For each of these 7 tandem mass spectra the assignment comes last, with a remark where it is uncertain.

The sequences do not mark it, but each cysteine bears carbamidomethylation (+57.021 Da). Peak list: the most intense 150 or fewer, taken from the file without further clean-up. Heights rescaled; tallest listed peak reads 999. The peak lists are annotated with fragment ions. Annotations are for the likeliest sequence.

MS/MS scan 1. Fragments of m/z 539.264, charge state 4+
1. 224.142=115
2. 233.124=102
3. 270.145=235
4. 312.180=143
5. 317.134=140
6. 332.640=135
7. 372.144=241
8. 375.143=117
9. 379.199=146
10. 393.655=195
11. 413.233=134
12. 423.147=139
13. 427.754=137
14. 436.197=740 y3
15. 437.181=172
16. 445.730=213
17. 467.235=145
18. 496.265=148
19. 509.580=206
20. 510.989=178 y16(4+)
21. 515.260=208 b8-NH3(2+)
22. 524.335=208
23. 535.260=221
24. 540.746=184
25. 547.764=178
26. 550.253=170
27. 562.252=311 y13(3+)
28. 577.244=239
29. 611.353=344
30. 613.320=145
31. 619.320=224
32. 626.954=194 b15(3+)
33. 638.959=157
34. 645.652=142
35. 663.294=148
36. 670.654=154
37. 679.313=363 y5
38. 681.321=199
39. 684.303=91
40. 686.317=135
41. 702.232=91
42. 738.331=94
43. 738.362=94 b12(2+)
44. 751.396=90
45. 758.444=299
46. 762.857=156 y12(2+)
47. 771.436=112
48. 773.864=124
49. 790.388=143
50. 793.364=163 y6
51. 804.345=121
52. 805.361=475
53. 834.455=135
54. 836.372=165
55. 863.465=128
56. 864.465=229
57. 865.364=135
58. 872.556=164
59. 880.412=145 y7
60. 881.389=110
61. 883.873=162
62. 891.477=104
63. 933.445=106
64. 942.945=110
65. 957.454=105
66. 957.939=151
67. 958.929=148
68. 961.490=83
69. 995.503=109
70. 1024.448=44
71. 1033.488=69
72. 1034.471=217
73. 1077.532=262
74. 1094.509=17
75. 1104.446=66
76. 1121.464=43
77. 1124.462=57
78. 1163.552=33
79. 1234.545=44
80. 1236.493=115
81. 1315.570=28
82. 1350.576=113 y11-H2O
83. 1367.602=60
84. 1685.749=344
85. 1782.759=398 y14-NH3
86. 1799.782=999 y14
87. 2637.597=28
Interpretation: LKIDCRPYLDSNDKCTR (secure, 99%)

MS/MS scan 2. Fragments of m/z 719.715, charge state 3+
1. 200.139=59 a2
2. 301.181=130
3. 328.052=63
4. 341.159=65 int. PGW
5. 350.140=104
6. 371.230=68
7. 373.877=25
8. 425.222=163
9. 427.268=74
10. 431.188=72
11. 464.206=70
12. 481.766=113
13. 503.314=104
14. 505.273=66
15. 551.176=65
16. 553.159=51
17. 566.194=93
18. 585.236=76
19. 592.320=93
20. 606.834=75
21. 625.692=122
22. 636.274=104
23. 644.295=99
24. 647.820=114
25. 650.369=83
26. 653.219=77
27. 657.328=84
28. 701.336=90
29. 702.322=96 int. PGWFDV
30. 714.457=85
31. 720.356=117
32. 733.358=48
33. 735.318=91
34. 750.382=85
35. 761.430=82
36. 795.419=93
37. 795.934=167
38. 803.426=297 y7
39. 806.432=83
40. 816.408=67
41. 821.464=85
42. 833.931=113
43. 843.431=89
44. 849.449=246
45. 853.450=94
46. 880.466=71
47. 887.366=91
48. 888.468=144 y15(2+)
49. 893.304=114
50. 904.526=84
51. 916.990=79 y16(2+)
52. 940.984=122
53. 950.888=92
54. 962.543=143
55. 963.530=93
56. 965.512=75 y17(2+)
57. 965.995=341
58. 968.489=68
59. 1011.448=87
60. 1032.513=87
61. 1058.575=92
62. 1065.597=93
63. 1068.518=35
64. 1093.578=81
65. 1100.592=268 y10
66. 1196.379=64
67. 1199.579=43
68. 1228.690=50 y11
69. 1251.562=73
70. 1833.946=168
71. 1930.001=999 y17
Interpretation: LNPGWFDVKPTVGEITIDR (probable, 90%)

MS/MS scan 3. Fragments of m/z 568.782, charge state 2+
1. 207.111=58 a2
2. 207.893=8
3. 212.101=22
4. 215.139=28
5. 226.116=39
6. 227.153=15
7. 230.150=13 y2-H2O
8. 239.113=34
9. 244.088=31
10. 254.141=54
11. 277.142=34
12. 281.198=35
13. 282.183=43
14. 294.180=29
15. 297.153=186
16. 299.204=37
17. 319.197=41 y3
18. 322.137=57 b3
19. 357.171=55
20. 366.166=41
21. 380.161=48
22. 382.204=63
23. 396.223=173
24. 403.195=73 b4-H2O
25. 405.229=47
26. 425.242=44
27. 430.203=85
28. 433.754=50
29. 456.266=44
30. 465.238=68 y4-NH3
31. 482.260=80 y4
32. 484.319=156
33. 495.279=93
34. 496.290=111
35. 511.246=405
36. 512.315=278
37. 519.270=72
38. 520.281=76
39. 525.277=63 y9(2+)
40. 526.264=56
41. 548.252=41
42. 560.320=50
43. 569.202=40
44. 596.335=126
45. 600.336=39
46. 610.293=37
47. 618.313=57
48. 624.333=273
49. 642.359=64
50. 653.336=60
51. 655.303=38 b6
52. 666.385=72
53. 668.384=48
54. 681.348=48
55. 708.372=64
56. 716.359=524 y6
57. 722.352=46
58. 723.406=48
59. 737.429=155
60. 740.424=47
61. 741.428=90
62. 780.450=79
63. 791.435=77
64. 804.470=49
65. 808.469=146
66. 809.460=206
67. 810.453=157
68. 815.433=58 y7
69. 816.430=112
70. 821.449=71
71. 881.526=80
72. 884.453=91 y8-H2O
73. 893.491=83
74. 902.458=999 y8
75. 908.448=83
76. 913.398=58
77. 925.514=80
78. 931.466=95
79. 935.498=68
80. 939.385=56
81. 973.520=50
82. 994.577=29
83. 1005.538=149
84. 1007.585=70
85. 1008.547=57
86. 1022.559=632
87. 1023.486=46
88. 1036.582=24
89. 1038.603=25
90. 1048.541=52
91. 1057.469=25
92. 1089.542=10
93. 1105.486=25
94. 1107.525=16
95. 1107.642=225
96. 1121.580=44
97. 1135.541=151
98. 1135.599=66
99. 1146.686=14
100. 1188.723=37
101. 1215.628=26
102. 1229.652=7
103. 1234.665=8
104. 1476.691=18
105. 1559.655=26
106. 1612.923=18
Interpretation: SFSVFSYATK (secure, 99%)

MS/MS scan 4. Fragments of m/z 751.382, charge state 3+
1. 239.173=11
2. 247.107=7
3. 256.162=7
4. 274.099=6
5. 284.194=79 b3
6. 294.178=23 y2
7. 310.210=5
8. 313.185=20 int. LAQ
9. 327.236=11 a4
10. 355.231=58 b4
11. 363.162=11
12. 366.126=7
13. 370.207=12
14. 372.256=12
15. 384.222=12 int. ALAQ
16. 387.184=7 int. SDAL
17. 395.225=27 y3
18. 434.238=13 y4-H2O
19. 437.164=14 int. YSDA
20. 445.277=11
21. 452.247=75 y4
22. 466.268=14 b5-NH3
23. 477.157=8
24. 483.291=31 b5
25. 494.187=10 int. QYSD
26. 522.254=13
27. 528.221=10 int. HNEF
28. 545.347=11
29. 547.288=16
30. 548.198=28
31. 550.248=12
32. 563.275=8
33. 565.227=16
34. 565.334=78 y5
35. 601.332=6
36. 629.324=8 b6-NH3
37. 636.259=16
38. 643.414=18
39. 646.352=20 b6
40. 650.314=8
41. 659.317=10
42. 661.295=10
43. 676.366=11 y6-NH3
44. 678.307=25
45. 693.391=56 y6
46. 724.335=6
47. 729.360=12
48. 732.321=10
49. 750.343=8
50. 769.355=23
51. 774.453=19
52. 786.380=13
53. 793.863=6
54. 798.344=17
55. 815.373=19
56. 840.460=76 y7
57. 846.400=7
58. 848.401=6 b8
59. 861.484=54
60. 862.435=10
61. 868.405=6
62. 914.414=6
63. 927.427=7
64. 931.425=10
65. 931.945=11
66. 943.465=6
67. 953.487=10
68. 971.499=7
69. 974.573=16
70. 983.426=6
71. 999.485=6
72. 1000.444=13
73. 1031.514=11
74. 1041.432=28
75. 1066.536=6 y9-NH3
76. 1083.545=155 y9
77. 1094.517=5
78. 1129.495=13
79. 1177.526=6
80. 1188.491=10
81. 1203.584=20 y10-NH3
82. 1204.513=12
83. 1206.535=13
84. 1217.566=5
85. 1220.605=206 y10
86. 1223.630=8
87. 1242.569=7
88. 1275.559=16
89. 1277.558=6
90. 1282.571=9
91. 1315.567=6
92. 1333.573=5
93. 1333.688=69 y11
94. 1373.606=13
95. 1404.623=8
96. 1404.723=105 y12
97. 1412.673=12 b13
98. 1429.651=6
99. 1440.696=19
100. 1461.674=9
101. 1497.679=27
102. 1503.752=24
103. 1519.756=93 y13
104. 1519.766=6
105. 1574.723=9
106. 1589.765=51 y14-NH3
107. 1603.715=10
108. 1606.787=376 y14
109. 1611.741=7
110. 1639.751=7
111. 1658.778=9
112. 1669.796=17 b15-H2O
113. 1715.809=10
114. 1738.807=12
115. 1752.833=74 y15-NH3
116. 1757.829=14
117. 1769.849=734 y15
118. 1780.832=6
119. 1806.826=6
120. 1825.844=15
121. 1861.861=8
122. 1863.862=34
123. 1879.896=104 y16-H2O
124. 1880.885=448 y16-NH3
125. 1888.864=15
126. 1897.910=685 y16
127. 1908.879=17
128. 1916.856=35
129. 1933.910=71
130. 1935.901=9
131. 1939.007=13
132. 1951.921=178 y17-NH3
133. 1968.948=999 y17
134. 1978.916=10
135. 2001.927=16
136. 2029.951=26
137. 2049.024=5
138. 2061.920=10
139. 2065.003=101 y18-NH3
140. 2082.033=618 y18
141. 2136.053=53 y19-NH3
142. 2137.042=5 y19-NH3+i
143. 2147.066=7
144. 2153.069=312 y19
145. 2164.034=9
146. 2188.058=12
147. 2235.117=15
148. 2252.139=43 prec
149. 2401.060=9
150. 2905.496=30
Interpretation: VALAQYSDALHNEFQLGTFK (secure, 99%)

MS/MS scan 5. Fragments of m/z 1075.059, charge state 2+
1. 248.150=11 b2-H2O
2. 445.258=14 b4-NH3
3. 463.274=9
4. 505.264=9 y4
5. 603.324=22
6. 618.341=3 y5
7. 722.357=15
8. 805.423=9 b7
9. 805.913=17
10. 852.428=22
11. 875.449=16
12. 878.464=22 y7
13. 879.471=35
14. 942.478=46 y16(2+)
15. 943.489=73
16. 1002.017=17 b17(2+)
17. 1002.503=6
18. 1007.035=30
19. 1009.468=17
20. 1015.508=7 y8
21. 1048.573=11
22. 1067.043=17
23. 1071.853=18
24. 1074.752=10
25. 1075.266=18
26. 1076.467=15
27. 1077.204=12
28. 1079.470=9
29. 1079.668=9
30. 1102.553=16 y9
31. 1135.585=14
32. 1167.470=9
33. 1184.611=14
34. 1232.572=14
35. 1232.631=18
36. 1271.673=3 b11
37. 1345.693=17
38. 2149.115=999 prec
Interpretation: HKPVTNQIESHPYLTQEK (uncertain, 60%)

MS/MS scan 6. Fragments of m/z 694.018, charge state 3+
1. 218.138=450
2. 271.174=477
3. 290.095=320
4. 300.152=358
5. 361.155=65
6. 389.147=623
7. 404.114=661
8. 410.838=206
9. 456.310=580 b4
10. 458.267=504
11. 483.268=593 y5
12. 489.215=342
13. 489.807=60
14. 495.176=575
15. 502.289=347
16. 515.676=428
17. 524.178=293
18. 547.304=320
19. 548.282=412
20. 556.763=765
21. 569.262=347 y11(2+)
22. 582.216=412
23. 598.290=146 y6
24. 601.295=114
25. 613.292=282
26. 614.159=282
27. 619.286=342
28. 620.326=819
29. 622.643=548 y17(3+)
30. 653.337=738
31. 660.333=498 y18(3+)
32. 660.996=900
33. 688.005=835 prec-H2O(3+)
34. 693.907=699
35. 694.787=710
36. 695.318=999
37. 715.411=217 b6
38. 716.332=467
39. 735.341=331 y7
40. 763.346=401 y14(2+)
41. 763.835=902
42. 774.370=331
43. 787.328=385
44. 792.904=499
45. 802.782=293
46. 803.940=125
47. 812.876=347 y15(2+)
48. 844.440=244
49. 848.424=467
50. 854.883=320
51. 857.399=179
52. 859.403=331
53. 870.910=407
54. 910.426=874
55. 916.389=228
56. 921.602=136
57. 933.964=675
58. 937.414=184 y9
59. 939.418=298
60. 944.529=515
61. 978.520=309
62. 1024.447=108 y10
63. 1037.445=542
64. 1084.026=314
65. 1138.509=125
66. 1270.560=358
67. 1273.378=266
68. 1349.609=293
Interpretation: TLKIVCEVLSSDHDGGPPR (secure, 99%)

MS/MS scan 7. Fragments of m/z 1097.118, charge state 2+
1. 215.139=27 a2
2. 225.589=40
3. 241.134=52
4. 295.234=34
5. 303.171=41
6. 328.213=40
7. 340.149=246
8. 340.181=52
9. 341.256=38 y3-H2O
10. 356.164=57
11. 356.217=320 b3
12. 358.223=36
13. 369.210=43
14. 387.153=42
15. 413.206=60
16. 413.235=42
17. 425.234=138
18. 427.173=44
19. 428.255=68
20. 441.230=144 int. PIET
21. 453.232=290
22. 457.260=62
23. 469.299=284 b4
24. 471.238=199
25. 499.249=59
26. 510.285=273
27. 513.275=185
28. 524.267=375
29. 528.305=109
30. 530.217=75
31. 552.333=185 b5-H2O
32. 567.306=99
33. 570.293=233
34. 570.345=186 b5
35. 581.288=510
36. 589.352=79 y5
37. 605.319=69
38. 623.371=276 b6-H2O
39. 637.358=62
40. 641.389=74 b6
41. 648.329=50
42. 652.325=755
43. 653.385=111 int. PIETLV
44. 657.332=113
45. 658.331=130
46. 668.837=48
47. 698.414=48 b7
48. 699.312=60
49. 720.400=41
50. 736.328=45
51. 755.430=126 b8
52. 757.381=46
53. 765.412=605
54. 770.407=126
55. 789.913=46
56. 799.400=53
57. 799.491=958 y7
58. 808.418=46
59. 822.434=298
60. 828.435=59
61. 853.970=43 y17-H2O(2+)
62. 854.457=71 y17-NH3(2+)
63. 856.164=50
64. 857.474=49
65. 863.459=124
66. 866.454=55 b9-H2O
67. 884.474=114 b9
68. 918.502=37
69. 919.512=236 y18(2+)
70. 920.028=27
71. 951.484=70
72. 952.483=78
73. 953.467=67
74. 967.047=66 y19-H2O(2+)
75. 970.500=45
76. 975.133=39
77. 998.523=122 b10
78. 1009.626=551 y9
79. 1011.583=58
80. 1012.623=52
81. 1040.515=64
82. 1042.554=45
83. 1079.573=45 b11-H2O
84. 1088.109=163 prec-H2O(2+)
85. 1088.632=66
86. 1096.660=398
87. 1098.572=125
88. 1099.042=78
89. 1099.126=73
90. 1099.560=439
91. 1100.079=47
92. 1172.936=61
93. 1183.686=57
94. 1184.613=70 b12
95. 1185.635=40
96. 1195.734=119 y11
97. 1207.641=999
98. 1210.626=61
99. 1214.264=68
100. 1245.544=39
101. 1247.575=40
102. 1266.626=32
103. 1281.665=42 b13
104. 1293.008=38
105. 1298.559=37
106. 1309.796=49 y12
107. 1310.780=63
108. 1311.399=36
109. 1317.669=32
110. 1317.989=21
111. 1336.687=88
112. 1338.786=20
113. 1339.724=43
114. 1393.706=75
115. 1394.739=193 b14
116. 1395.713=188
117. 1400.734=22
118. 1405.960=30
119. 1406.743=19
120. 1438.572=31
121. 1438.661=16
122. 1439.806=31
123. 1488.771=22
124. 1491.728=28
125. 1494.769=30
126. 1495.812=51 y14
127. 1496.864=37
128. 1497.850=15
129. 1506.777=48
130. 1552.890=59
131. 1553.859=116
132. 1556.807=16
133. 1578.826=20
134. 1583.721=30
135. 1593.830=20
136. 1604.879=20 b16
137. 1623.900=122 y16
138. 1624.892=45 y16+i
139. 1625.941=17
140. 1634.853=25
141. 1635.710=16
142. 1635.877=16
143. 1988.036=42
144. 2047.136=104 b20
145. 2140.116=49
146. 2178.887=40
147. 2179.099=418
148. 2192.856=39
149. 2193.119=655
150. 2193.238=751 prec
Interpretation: EILITAGGENVSPIPIETLVK (secure, 99%)

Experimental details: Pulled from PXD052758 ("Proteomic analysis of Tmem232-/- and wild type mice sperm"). Biological source: Mus musculus. The study asks how loss of the transmembrane protein TMEM232 causes immotile, malformed sperm and male infertility in mice. Sperm from caudal epididymides of three Tmem232 knockout and three wild-type adult mice were compared by TMT-labelled quantitative proteomics. The proteins underwent trypsin digestion. Recorded on timsTOF Pro. The peak lists were processed by MaxQuant, which moves fragments of known charge to their 1+ m/z.